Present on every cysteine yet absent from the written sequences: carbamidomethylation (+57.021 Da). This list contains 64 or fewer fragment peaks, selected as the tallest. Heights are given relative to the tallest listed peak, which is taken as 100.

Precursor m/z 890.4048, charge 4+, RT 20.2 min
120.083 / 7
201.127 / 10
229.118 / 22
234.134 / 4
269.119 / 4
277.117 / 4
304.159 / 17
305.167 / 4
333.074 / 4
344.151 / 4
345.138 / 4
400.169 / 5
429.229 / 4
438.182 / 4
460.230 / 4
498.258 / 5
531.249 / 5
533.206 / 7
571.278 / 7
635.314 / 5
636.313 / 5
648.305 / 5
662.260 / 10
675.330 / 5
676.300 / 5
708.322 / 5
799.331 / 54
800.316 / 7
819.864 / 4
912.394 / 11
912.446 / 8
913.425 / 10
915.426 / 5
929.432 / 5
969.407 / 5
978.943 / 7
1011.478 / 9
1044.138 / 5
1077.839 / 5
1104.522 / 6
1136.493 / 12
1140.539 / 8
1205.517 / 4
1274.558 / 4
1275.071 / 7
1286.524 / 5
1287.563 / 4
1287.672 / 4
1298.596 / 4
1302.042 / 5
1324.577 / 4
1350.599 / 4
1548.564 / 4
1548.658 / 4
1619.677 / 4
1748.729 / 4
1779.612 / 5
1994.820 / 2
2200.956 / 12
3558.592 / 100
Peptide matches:
1. DLVTSHFDSGRPTEEEGVEDAFEVLHENDER - 90%
Error: +2.3 ppm
Explained intensity: 61%
Bond coverage: 11 of 30
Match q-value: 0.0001
Order not fixed by the main ion series: D1-L2, V3-T4, S5-D8, S9-G17, E19-D20, V24-L25, H26-D29, E30-R31
Assignments: 304.16 is y2 +ER | 799.33 is y6 | 400.17 is y6^2 | 1011.48 is y8 +VL | 1140.54 is y9 +E | 1044.14 is y27^3 | 229.12 is b2 +DL | 429.23 is b4 +VT | 915.43 is b8 | 929.43 is b17^2 | 978.94 is b18^2 +V | 2200.96 is b20 +ED | 1136.49 is b21^2 +A | 1274.56 is b23^2 +FE | 498.26 is b5-H2O | 635.31 is b6-H2O | 648.31 is b12-NH3^2 | 1619.68 is b29-NH3^2 | 201.13 is a2 | 3558.59 is precursor | 277.12 is int FE | 120.08 is F immonium

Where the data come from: The specimen is from Arabidopsis thaliana. Proteins were proteolysed with trypsin. MS/MS acquired on TripleTOF 5600.